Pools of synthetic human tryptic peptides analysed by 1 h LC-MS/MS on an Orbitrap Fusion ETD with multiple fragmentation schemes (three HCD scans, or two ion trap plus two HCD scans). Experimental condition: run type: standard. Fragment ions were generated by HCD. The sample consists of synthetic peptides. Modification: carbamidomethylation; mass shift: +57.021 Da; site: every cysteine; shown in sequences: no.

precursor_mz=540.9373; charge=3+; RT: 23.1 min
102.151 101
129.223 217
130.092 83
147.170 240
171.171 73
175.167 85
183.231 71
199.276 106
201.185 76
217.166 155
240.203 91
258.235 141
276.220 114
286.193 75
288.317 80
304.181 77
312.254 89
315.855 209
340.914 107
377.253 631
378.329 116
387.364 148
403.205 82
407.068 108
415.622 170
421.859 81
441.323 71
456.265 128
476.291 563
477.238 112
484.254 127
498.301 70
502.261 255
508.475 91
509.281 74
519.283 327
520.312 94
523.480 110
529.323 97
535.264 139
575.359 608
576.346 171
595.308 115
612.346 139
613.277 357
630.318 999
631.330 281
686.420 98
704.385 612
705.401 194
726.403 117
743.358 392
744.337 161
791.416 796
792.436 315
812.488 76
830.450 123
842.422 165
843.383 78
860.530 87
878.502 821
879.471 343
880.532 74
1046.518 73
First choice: KEEDQLSSEVVTEK
P(correct): 0.60
Also possible: nothing close
Neutral mass: 1619.790 Da
Explained peaks:
102.151 101 unknown
129.223 217 unknown
130.092 83 unknown
147.170 240 unknown
171.171 73 unknown
175.167 85 unknown
183.231 71 unknown
199.276 106 unknown
201.185 76 unknown
217.166 155 unknown
240.203 91 unknown
258.235 141 unknown
276.220 114 unknown
286.193 75 unknown
288.317 80 unknown
304.181 77 unknown
312.254 89 unknown
315.855 209 unknown
340.914 107 unknown
377.253 631 unknown
378.329 116 unknown
387.364 148 unknown
403.205 82 unknown
407.068 108 unknown
415.622 170 unknown
421.859 81 unknown
441.323 71 unknown
456.265 128 unknown
476.291 563 unknown
477.238 112 unknown
484.254 127 unknown
498.301 70 unknown
502.261 255 unknown
508.475 91 unknown
509.281 74 unknown
519.283 327 unknown
520.312 94 unknown
523.480 110 unknown
529.323 97 unknown
535.264 139 precursor-NH3+++
575.359 608 unknown
576.346 171 unknown
595.308 115 unknown
612.346 139 unknown
613.277 357 unknown
630.318 999 unknown
631.330 281 unknown
686.420 98 unknown
704.385 612 y6
705.401 194 unknown
726.403 117 unknown
743.358 392 b6
744.337 161 unknown
791.416 796 y7
792.436 315 unknown
812.488 76 unknown
830.450 123 unknown
842.422 165 unknown
843.383 78 unknown
860.530 87 unknown
878.502 821 unknown
879.471 343 unknown
880.532 74 unknown
1046.518 73 unknown